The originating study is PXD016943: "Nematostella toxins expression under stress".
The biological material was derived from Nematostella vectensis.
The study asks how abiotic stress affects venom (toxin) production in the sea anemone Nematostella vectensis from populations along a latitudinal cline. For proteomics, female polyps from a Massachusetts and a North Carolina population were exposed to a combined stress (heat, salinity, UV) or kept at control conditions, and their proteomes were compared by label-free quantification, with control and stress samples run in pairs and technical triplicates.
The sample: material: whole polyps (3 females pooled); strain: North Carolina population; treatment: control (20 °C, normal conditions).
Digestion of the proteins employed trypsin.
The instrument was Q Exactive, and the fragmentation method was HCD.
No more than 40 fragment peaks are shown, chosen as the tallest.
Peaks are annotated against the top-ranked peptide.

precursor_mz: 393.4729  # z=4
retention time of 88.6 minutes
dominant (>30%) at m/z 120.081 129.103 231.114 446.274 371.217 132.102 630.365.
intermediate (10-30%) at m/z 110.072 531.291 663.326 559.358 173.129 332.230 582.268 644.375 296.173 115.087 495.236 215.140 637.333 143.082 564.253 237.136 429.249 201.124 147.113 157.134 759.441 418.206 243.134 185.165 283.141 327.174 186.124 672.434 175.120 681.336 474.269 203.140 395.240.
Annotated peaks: 147.113: y1; 332.230: y3; 446.274: y4; 559.358: y5; 759.441: y7; 129.103: y1-H2O; 429.249: y4-NH3; 371.217: y7-H2O 2+; 495.236: b4-H2O; 582.268: b5-H2O; 681.336: b6-H2O; 110.072: immonium H; 120.081: immonium F
Match: EFVHSVIEALNGKK
Probability: 0.90
Calculated monoisotopic mass: 1569.8515 Da
Explained intensity: 46%
Bond coverage: 5 of 13
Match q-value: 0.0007
Residues the ladder does not order: E1-I7, E8-A9, G12-K13